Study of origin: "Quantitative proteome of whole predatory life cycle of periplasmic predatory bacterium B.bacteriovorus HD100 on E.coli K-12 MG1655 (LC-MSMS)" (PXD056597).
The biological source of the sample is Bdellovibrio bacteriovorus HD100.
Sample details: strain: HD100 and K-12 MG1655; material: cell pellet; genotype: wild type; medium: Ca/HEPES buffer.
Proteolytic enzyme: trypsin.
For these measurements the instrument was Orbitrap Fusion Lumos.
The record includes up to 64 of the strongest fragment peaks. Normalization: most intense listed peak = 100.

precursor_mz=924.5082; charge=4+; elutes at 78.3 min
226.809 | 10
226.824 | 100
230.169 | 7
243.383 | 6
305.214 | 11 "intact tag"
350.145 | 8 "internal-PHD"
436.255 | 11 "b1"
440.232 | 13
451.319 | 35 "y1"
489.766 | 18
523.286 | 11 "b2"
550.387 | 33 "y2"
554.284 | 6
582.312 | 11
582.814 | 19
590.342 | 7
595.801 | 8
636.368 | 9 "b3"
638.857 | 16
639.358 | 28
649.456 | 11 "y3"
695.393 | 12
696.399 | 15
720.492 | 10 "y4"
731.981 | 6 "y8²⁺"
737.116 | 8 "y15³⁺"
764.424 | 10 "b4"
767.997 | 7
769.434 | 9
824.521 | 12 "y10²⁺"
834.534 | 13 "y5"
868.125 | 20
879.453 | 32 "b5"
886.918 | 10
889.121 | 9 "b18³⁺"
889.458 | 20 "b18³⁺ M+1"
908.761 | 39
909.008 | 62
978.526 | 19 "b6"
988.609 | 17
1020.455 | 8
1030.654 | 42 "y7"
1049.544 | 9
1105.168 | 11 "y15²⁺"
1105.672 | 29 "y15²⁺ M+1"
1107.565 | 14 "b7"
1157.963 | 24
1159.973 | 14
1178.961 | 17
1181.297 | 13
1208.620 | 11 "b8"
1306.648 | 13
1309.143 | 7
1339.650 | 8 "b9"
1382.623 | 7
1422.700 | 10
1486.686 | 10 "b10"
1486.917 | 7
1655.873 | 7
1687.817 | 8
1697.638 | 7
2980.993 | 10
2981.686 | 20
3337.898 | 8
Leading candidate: [+304.2071]-MSLQDVETMM[+15.9949]PHDLVNAK[+304.2071]PVNAVVK[+304.2071]
ID confidence: highly likely, 90%
Not ruled out: [+304.2071]-MSLQDVETM[+15.9949]MPHDLVNAK[+304.2071]PVNAVVK[+304.2071] [less likely, 5%]
Too few site-determining ions to place the modification firmly.
Formula: C143[13C]21H275N35[15N]6O47S3
Precursor error: -1.1 ppm
Share of listed intensity explained: 38%
Bonds covered: 18 of 24
From protein: DNA-directed RNA polymerase subunit beta (rpoB, Q6MJ09)
Protein positions: 502-526
Protein's organism: Bdellovibrio bacteriovorus
Precursor neutral mass: 3694.004 Da
Residues whose order the peaks leave open: P11-V15, N16-A17, P19-V20